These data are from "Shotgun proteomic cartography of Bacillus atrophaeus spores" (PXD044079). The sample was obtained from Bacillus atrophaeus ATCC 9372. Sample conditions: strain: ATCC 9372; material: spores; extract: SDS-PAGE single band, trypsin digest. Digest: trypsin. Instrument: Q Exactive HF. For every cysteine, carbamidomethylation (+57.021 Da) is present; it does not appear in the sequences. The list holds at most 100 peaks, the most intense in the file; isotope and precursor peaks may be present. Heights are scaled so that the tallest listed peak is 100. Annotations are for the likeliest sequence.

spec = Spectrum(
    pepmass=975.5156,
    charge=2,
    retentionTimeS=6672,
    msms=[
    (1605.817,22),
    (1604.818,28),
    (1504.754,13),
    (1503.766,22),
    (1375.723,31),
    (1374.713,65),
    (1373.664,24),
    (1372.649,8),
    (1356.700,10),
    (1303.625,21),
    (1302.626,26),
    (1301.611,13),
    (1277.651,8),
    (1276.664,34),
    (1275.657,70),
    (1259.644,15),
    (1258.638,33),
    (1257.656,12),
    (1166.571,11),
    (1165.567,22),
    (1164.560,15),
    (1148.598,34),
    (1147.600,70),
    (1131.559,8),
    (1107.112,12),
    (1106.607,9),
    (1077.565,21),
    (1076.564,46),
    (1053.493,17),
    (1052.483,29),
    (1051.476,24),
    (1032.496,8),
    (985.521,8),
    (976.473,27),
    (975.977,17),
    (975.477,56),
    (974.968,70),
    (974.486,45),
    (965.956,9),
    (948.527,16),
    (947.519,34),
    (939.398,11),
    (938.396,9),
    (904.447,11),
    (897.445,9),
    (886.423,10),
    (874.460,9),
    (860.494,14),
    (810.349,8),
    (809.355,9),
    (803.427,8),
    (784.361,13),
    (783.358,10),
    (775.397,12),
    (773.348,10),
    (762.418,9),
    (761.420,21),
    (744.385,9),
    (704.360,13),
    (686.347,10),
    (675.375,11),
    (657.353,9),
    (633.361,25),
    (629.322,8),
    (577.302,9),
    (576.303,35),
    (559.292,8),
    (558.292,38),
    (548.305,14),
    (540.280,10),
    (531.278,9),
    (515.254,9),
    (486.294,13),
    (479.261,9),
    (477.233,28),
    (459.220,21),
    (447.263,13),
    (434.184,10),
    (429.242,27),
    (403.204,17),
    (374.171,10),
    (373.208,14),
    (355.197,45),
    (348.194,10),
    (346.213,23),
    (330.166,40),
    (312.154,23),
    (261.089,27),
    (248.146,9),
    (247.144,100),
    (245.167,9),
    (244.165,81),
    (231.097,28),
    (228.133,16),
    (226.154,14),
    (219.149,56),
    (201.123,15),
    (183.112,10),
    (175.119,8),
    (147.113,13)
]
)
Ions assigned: 147.113 -> y1 +K | 244.165 -> y2 +P | 373.208 -> y3 +E | 486.294 -> y4 +L | 633.361 -> y5 +F | 761.420 -> y6 +Q | 860.494 -> y7 +V | 947.519 -> y8 +S | 1076.564 -> y9 +E | 1147.600 -> y10 +A | 1275.657 -> y11 +Q | 1374.713 -> y12 +V | 1503.766 -> y13 +E | 1604.818 -> y14 +T | 247.144 -> b2 +VF | 346.213 -> b3 +V | 447.263 -> b4 +T | 576.303 -> b5 +E | 675.375 -> b6 +V | 803.427 -> b7 +Q | 874.460 -> b8 +A | 226.154 -> y2-H2O | 355.197 -> y3-H2O | 744.385 -> y6-NH3 | 1257.656 -> y11-H2O | 1258.638 -> y11-NH3 | 629.322 -> y11-H2O++ | 558.292 -> b5-H2O | 219.149 -> a2 | 548.305 -> a5 | 183.112 -> int(VT-H2O) | 201.123 -> int(VT) | 228.133 -> int(VQ) | 231.097 -> int(TE) | 312.154 -> int(VTE-H2O) | 330.166 -> int(VTE) | 348.194 -> int(FVT) | 477.233 -> int(FVTE) | 245.167 -> y2 13C | 248.146 -> b2 13C | 559.292 -> b5-H2O 13C | 577.302 -> b5 13C | 762.418 -> y6 13C | 948.527 -> y8 13C | 1077.565 -> y9 13C | 1148.598 -> y10 13C | 1259.644 -> y11-NH3 13C | 1276.664 -> y11 13C | 1375.723 -> y12 13C | 1605.817 -> y14 13C
Matches: {"VFVTEVQAESVQFLEPK": "high, 99%"}
Modifications: none | Calculated mass: 1949.0146 Da | Intensity explained: 62% | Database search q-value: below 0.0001
Looks chimeric with: MSGWLAHILEQYDNNR/2 at m/z 973.96, with 175.119 -> y1 | 403.204 -> y3 | 783.358 -> b7 | 809.355 -> y6 | 938.396 -> y7 | 1051.476 -> y8 | 1164.560 -> y9